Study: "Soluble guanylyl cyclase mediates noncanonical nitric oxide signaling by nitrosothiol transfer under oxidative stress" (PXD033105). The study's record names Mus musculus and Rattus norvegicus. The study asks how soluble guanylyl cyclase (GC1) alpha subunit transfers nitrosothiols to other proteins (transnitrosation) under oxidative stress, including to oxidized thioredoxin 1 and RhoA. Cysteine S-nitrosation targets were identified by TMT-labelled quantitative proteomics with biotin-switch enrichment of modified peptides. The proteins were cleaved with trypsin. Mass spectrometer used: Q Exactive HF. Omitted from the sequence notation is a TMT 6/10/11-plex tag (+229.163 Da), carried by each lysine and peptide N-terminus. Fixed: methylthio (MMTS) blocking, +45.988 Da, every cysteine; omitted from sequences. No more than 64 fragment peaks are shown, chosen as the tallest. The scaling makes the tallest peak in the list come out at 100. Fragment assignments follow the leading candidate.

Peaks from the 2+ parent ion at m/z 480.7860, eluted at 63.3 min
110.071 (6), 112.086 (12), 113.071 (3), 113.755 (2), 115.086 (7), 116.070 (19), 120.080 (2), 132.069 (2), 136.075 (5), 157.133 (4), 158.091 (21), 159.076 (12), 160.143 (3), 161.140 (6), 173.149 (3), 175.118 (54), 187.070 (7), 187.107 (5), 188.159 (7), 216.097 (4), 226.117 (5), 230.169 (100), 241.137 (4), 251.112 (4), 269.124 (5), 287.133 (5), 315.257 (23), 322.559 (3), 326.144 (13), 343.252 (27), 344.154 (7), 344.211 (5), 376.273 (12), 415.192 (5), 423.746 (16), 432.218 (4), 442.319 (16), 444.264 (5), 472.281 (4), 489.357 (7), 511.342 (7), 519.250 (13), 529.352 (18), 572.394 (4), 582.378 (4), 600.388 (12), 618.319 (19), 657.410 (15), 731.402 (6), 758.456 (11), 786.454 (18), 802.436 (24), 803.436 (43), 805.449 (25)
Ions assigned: Imm-R-NH3 = 112.086, y1-NH3 = 158.091, int. SA = 159.076, y1 = 175.118, int. GE = 187.070, int. VS = 187.107, int. SAG = 216.097, cleaved tag = 230.169, y2-NH3 = 287.133, a1 = 315.257, b1 = 343.252, y3-NH3 = 344.154, y4-NH3 = 415.192, y4 = 432.218, b2 = 442.319, b3-H2O = 511.342, y5 = 519.250, b3 = 529.352, a4 = 572.394, b4-H2O = 582.378, b4 = 600.388, y6 = 618.319, b5 = 657.410, a6 = 758.456, b6 = 786.454
Likeliest peptide: IVSAGER (confident)
PTMs: only the fixed ones; Formula: C38[13C]4H74N11[15N]O13; Mass error: -3.0 ppm; Share of listed intensity explained: 63%; Cleavages seen: 6 of 6; Organism: Rattus norvegicus; Residues the ladder does not order: none